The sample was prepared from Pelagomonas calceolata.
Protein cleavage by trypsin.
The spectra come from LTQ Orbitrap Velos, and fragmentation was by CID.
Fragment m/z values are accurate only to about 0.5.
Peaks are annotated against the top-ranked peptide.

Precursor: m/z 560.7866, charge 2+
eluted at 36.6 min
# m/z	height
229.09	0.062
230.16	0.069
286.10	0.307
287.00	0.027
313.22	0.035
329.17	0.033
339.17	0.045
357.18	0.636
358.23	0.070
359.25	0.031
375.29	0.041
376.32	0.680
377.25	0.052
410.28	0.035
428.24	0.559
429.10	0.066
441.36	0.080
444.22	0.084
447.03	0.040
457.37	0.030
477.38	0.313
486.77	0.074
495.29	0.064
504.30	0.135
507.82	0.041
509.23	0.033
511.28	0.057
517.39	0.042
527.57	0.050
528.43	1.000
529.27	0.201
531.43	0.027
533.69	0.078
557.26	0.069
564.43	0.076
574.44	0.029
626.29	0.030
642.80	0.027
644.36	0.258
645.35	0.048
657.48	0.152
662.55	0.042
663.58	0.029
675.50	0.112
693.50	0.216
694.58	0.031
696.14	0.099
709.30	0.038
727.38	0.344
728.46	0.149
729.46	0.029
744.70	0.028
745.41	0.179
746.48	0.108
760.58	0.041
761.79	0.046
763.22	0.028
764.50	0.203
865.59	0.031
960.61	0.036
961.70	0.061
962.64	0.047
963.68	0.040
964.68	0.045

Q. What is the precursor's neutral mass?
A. In daltons, 1119.559, from (m/z − 1.00728) × 2.

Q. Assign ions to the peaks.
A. 376.32 (y1), 477.38 (y2), 564.43 (y3), 693.50 (y4), 764.50 (y5), 504.30 (y8++), 229.09 (b2), 286.10 (b3), 357.18 (b4), 428.24 (b5), 557.26 (b6), 644.36 (b7), 745.41 (b8), 675.50 (y4-H2O), 339.17 (b4-H2O), 410.28 (b5-H2O), 626.29 (b7-H2O), 727.38 (b8-H2O), 329.17 (a4), 377.25 (y1 isotope), 429.10 (b5 isotope), 645.35 (b7 isotope), 694.58 (y4 isotope), 728.46 (b8-H2O isotope)

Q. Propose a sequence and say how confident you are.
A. [Acetyl]-ADGAAESTK[TMT6plex]
Posterior probability: 0.99
Alternative assignments: nothing close

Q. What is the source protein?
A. ABM domain-containing protein (PCAL00307_LOCUS11708, A0A6S8UZZ7), residues 2 to 10; number of other genes with the same peptide: 2.

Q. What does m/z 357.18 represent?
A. m/z: 357.18 | Ion: b4 | Description: the first 4 residues (ADGA), charge 1+

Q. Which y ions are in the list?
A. y1, y2, y3, y4, y5 and y8.

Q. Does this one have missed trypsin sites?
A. The peptide contains none.